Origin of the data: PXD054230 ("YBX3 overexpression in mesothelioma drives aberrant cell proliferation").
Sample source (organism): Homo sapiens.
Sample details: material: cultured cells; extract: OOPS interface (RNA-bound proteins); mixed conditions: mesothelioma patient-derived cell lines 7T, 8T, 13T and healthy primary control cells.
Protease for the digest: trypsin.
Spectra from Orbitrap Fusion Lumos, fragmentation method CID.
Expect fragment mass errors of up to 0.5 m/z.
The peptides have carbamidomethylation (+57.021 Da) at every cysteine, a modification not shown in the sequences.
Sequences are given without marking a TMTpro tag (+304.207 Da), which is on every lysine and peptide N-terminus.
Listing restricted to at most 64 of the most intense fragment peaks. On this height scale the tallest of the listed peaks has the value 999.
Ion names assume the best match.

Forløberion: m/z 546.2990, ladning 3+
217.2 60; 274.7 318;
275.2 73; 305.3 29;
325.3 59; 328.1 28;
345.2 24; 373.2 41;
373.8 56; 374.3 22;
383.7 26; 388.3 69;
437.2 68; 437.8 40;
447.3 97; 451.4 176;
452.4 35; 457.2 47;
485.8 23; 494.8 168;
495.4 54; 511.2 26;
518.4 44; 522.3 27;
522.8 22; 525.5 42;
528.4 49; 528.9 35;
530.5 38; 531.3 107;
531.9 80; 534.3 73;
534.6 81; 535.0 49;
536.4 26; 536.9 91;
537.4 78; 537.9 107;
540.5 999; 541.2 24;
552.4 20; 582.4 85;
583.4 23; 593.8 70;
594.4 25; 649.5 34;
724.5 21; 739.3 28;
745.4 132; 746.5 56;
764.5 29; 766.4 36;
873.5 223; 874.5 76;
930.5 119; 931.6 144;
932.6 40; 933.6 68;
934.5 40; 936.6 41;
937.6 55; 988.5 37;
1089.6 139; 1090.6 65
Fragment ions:
274.7 y2^2
325.3 y3^2
451.4 y1
452.4 y1+i
494.8 b5^2
528.4 y6^2
540.5 precursor-H2O^3
582.4 b2
583.4 b2+i
593.8 b7^2
649.5 y3
745.4 b3
764.5 y4
873.5 b4
988.5 b5
1089.6 b6
1090.6 b6+i
Assignment: NYYQDTPK 99%
Elemental formula: C62[13C]14H115N13[15N]4O22 | Precursor mass error: -0.1 ppm | Share of listed intensity explained: 52% | Cleavages seen: 6 of 7 | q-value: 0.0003 | Species: Homo sapiens | Order taken from the database: N1-Y2